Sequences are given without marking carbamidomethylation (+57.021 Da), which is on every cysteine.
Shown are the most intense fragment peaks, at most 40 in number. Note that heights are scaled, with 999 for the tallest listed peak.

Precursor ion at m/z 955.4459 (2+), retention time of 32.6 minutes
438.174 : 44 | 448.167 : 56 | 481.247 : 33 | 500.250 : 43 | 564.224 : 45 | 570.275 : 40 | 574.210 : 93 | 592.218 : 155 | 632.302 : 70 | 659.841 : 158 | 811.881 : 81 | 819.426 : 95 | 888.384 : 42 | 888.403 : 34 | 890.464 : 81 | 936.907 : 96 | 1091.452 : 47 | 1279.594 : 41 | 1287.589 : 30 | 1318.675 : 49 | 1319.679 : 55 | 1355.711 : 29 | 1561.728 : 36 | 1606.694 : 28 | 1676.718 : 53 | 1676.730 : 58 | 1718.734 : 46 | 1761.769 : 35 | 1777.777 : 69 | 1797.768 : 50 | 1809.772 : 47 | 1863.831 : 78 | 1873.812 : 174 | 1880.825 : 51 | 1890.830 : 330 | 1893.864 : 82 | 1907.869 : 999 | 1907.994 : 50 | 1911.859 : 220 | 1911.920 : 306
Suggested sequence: TWCGSPPYAAPELFEGK
Certainty: very likely
Other contenders: none in contention
Modifications: only the fixed ones; Molecular formula: C88H124N20O26S; Calculated mass: 1908.8716 Da; Share of listed intensity explained: 24%; Bonds covered: 6 of 16; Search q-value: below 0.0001; Precursor neutral mass: 1908.877 Da
Annotated peaks:
819.426,y7
890.464,y8
481.247,y9^2+
1318.675,y12
659.841,y12^2+
811.881,y15^2+
448.167,b3
592.218,b5
1091.452,b10
574.210,b5-H2O
564.224,a5
500.250,PPYAA internal
1319.679,y12 iso1

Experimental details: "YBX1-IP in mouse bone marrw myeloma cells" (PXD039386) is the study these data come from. The material is from Mus musculus. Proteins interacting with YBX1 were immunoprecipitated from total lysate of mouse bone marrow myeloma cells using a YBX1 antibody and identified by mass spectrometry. Conditions of this sample: material: bone marrow myeloma cells; treatment: immunoprecipitation with anti-YBX1 antibody; extract: YBX1 immunoprecipitate, in-gel trypsin digest. Digestion: trypsin. Instrument: Q Exactive HF, CID.